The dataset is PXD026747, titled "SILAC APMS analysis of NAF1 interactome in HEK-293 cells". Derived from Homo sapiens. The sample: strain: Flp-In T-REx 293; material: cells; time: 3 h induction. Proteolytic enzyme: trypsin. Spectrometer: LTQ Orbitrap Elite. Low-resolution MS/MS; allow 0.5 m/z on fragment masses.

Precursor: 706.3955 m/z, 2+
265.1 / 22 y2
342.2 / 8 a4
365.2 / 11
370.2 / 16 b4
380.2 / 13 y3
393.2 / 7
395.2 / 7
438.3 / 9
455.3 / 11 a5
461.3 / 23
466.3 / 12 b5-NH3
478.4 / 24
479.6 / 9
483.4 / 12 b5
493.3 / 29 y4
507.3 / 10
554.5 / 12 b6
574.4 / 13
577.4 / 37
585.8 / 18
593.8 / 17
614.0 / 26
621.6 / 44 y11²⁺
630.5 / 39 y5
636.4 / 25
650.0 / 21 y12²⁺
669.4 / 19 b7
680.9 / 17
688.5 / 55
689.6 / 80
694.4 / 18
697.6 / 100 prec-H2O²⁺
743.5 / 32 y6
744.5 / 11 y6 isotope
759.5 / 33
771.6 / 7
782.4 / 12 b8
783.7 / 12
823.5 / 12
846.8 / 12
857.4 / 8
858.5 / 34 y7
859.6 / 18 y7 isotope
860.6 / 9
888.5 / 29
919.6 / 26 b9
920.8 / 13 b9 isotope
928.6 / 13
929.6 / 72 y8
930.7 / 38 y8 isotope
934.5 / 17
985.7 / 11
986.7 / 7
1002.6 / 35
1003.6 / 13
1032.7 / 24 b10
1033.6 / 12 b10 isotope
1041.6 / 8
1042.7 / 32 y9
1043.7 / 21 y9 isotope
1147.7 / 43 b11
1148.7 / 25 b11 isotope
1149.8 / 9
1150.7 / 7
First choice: LGAQLADLHLDNK(+4) (very strong, 99%)
Mods: a SILAC label on K13
Mass error: -0.3 ppm
Share of listed intensity explained: 54%
Protein match: Ketosamine-3-kinase (FN3KRP, Q9HA64)
Protein positions: 103-115